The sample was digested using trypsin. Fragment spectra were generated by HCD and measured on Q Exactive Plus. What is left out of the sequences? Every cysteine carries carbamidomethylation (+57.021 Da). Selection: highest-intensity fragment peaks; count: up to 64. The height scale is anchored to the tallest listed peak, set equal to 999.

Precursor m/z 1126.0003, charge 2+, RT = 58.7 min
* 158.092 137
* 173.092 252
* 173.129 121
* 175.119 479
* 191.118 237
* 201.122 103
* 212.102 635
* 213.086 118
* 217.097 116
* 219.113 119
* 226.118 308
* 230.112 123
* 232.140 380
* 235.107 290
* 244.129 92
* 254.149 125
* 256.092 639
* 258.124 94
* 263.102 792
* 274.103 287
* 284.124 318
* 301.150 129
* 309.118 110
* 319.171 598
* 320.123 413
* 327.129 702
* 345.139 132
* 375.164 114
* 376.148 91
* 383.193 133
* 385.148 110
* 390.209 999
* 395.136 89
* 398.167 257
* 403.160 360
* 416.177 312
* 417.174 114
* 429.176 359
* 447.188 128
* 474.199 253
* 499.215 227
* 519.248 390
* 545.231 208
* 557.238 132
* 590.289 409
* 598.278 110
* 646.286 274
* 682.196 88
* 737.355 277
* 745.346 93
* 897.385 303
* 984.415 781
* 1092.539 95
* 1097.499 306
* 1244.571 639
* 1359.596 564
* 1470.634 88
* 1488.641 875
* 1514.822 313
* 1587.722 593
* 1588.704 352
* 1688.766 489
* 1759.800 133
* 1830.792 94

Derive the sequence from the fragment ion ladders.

Precursor m/z = 1126.0003, charge = 2+, neutral mass = 2249.986 Da.

Here is the y series, read from the C-terminus and starting from water plus a proton (19.018):
y1 175.119: +156.101 = R
y2 232.140: +57.021 = G
y3 319.171: +87.031 = S
y4 390.209: +71.038 = A
y5 519.248: +129.039 = E
y6 590.289: +71.041 = A
y7 737.355: +147.066 = F
y8 897.385: +160.030 = C(+57.02)
y9 984.415: +87.030 = S
y10 1097.499: +113.084 = L/I
y11 1244.571: +147.072 = F
y12 1359.596: +115.025 = D
y13 1488.641: +129.045 = E
y14 1587.722: +99.081 = V
y15 1688.766: +101.044 = T
y16 1759.800: +71.034 = A
Going from the last y ion to the whole peptide (MH+): 491.19 = a stretch of undetermined residues

b ladder (N-terminus first), start = proton (1.007):
b2 263.102: +262.095 = possibly D + F, or M + M
b3 320.123: +57.021 = G

Given the precursor mass, the b ion at 320.123 and the y ion at 1759.800 break bonds that are 172.08 apart: possibly A + T

That gives {262.095}G{172.08}ATVEDFLSCFAEASGR; these steps do not settle the rest. L stands for leucine or isoleucine, which have the same mass.

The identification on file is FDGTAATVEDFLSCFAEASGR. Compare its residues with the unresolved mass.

262.095 = FD (calculated 262.095)
172.08 = TA (calculated 172.085)
The peptide's calculated mass is 2249.990 Da.

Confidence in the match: 99%
Explained peaks: y1-NH3 = 158.092, int. TA = 173.092, int. TV-CO = 173.129, y1 = 175.119, int. FA-CO = 191.118, int. TV = 201.122, int. GTA-H2O = 212.102, int. FA = 219.113, int. TAA-H2O = 226.118, int. GTA = 230.112, y2 = 232.140, a2 = 235.107, int. TAA = 244.129, int. DGT-H2O = 256.092, b2 = 263.102, int. DGT = 274.103, int. GTAA = 301.150, y3 = 319.171, b3 = 320.123, int. DGTA = 345.139, y4 = 390.209, int. SCF = 395.136, b4-H2O = 403.160, b5-H2O = 474.199, y5 = 519.248, b6-H2O = 545.231, y6 = 590.289, b7-H2O = 646.286, y7 = 737.355, b8-H2O = 745.346, y8 = 897.385, y9 = 984.415, y10 = 1097.499, y11 = 1244.571, y12 = 1359.596, y13-H2O = 1470.634, y13 = 1488.641, y14 = 1587.722, y15 = 1688.766, y16 = 1759.800